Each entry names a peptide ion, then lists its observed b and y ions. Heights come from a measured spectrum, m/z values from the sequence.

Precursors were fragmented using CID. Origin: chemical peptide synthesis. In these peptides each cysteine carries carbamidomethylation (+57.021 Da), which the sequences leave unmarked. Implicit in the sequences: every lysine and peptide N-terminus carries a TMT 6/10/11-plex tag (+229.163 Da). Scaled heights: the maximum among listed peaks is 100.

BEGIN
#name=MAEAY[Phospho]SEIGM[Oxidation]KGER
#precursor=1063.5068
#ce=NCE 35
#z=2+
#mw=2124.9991
m/z        Height     Ion
--------------------------------
1951.895   23         b(13)
1822.852   3          b(12)
1765.803   25         y(13)
1694.766   5          y(12)
1565.723   32         y(11)
1494.686   14         y(10)
1408.573   13         b(10)
1261.537   29         b(9)
1251.656   22         y(9)
1204.516   86         b(8)
1164.624   17         y(8)
1091.432   76         b(7)
1035.582   60         y(7)
976.451    40         b(13)^2
962.389    75         b(6)
922.498    68         y(6)
911.930    6          b(12)^2
883.405    39         y(13)^2
875.357    59         b(5)
865.476    18         y(5)
847.887    19         y(12)^2
783.365    12         y(11)^2
747.847    3          y(10)^2
718.441    41         y(4)
632.328    49         b(4)
561.290    100        b(3)
432.248    36         b(2)
361.183    42         y(3)
END

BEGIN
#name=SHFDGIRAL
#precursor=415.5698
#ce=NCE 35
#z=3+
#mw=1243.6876
m/z        Height     Ion
--------------------------------
791.441    8          y(7)
773.378    3          b(5)
644.373    58         y(6)
557.304    3          b(8)^2
529.346    71         y(5)
521.785    1          b(7)^2
472.324    7          y(4)
454.261    100        b(2)
443.735    1          b(6)^2
396.224    20         y(7)^2
387.193    27         b(5)^2
359.240    37         y(3)
358.682    67         b(4)^2
322.690    1          y(6)^2
317.202    5          b(1)
301.168    16         b(3)^2
236.666    1          y(4)^2
227.634    17         b(2)^2
END

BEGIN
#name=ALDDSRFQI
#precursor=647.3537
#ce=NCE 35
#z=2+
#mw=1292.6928
m/z        Height     Ion
--------------------------------
993.500    11         y(8)
887.478    2          b(6)
880.416    6          y(7)
765.389    43         y(6)
731.377    5          b(5)
650.362    6          y(5)
644.345    3          b(4)
581.806    32         b(8)^2
563.330    3          y(4)
529.318    100        b(3)
517.777    6          b(7)^2
444.243    17         b(6)^2
414.291    18         b(2)
407.229    2          y(3)
301.207    18         b(1)
END

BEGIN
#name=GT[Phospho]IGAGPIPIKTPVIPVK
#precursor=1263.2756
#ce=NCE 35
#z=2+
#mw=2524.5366
m/z        Height     Ion
--------------------------------
1954.154   32         b(15)
1945.261   13         y(15)
1888.240   5          y(14)
1841.070   6          b(14)
1817.203   19         y(13)
1760.181   10         y(12)
1742.002   1          b(13)
1663.129   4          y(11)
1644.949   5          b(12)
1550.045   78         y(10)
1543.901   14         b(11)
1452.992   3          y(9)
1339.908   26         y(8)
1186.643   26         b(10)
1120.183   10         y(17)^2
1075.641   84         b(17)^2
1073.559   9          b(9)
1029.676   33         y(16)^2
1026.107   9          b(16)^2
982.650    27         y(7)
977.581    27         b(15)^2
976.507    47         b(8)
973.134    16         y(15)^2
944.624    14         y(14)^2
921.039    21         b(14)^2
909.105    10         y(13)^2
881.602    45         y(6)
880.594    10         y(12)^2
871.505    6          b(13)^2
863.423    11         b(7)
784.549    4          y(5)
775.526    23         y(10)^2
772.454    4          b(11)^2
766.370    12         b(6)
727.000    6          y(9)^2
709.348    16         b(5)
685.481    21         y(4)
638.311    6          b(4)
581.290    8          b(3)
572.397    100        y(3)
475.344    4          y(2)
468.206    6          b(2)
376.276    19         y(1)
END

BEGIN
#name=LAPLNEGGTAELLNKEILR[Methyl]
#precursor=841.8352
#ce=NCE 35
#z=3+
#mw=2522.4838
m/z        Height     Ion
--------------------------------
1656.985   2          y(13)
1508.852   2          b(13)
1441.894   4          y(10)
1395.768   2          b(12)
1370.857   3          y(9)
1282.684   5          b(11)
1241.814   5          y(8)
1168.186   15         b(18)^2
1153.641   9          b(10)
1128.730   9          y(7)
1111.643   18         b(17)^2
1091.126   55         y(18)^2
1082.604   10         b(9)
1055.607   100        y(17)^2
1055.101   15         b(16)^2
1015.646   13         y(6)
1007.081   2          y(16)^2
990.580    12         b(15)^2
981.557    6          b(8)
950.539    9          y(15)^2
924.535    6          b(7)
901.603    5          y(5)
893.517    21         y(14)^2
867.514    9          b(6)
828.996    14         y(13)^2
800.485    19         y(12)^2
771.974    13         y(11)^2
738.471    14         b(5)
721.451    15         y(10)^2
685.932    9          y(9)^2
624.428    8          b(4)
621.411    19         y(8)^2
564.869    3          y(7)^2
544.345    7          y(4)
511.344    3          b(3)
508.327    2          y(6)^2
451.305    3          y(5)^2
415.303    7          y(3)
414.291    24         b(2)
343.254    18         b(1)
302.219    3          y(2)
END

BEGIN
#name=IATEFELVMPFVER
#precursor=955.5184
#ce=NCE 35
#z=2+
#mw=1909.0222
m/z        Height     Ion
--------------------------------
1735.918   9          b(13)
1606.875   2          b(12)
1567.782   71         y(13)
1507.807   2          b(11)
1496.745   38         y(12)
1395.698   25         y(11)
1266.655   67         y(10)
1263.686   50         b(9)
1132.645   100        b(8)
1119.587   35         y(9)
1033.577   76         b(7)
990.544    61         y(8)
920.493    80         b(6)
877.460    41         y(7)
791.450    30         b(5)
778.392    63         y(6)
647.351    52         y(5)
644.382    48         b(4)
550.298    2          y(4)
515.339    19         b(3)
414.291    25         b(2)
403.230    2          y(3)
343.254    27         b(1)
END

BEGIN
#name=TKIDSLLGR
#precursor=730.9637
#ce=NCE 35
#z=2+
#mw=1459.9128
m/z        Height     Ion
--------------------------------
1286.808   8          b(8)
1229.787   3          b(7)
1130.709   4          y(8)
1116.703   2          b(6)
916.587    92         b(4)
801.560    2          b(3)
773.452    5          y(7)
688.476    9          b(2)
660.367    4          y(6)
643.908    9          b(8)^2
615.397    12         b(7)^2
565.858    1          y(8)^2
558.855    9          b(6)^2
545.341    100        y(5)
502.313    4          b(5)^2
458.797    10         b(4)^2
345.224    2          y(3)
331.218    2          b(1)
END

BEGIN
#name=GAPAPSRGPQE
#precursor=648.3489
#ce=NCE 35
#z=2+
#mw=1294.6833
m/z        Height     Ion
--------------------------------
1009.506   10         y(10)
938.469    100        y(9)
923.526    2          b(8)
866.505    9          b(7)
841.416    6          y(8)
770.379    19         y(7)
710.403    8          b(6)
673.326    3          y(6)
623.371    7          b(5)
586.294    4          y(5)
574.822    46         b(10)^2
526.319    41         b(4)
510.793    4          b(9)^2
505.257    2          y(10)^2
469.738    1          y(9)^2
462.267    6          b(8)^2
455.282    4          b(3)
433.756    19         b(7)^2
430.193    6          y(4)
373.172    4          y(3)
358.229    40         b(2)
337.167    2          y(6)^2
287.192    23         b(1)
276.119    1          y(2)
END

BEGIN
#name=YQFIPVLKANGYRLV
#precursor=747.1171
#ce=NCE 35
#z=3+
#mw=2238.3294
m/z        Height     Ion
--------------------------------
1690.009   1          b(11)
1571.984   1          y(12)
1458.899   27         y(11)
1361.847   2          y(10)
1262.778   8          y(9)
1149.694   14         y(8)
1090.650   7          b(7)
1061.632   4          b(14)^2
1005.090   3          b(13)^2
977.566    14         b(6)
927.040    25         b(12)^2
924.059    48         y(14)^2
878.497    4          b(5)
860.030    38         y(13)^2
845.508    13         b(11)^2
816.997    29         b(10)^2
792.436    26         y(7)
786.495    28         y(12)^2
781.445    68         b(4)
759.976    18         b(9)^2
729.953    100        y(11)^2
724.458    97         b(8)^2
721.399    34         y(6)
681.427    15         y(10)^2
668.361    71         b(3)
631.893    36         y(9)^2
607.356    27         y(5)
575.351    12         y(8)^2
550.335    4          y(4)
521.292    35         b(2)
393.234    20         b(1)
387.271    4          y(3)
361.203    3          y(6)^2
231.170    3          y(2)
END

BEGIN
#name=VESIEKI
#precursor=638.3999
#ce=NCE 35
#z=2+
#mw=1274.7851
m/z        Height     Ion
--------------------------------
947.561    64         y(6)
818.518    63         y(5)
787.440    47         b(5)
731.486    16         y(4)
658.397    16         b(4)
618.402    39         y(3)
572.853    100        b(6)^2
545.313    23         b(3)
489.360    54         y(2)
474.284    4          y(6)^2
458.281    56         b(2)
409.763    1          y(5)^2
366.247    1          y(4)^2
329.239    32         b(1)
END